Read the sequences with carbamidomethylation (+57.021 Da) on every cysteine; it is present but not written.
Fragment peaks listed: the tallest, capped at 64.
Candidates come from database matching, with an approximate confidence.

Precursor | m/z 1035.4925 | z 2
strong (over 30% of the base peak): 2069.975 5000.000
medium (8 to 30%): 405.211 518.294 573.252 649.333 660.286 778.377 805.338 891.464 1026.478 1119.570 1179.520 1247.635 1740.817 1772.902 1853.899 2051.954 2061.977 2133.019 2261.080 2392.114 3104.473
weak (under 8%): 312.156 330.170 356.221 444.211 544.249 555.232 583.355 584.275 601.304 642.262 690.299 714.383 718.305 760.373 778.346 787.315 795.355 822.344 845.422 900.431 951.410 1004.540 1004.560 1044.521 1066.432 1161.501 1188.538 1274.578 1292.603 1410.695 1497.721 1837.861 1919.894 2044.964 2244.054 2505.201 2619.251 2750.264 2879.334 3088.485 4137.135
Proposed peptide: DTLNESYQDLLEMIETR
Confidence in the match: 0.99
Modifications: none | Calculated monoisotopic mass: 2068.9623 Da | Precursor error: +3.9 ppm | Share of listed intensity explained: 49% | Stretches of unproven order: D1-T2, E15-R17
Ions assigned: y3 (405.211), y4 (518.294), y5 (649.333), y6 (778.377), y7 (891.464), y8 (1004.540), y9 (1119.570), y10 (1247.635), y11 (1410.695), y12 (1497.721), y14 (1740.817), y15 (1853.899), b3 (330.170), b4 (444.211), b5 (573.252), b6 (660.286), b8 (951.410), b9 (1066.432), b10 (1179.520), b11 (1292.603), y6-H2O (760.373), b3-H2O (312.156), b7-H2O (805.338), b10-H2O (1161.501), b11-H2O (1274.578), precursor-H2O^2+ (1026.478), precursor (2069.975), int. LLE (356.221)

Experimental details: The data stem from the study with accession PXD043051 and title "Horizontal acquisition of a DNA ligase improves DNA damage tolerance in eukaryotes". The sample was sourced from Adineta vaga. Sample conditions: material: whole animal soluble protein extract. Peptides were generated by digestion with trypsin. Tandem mass spectra were obtained on timsTOF Pro.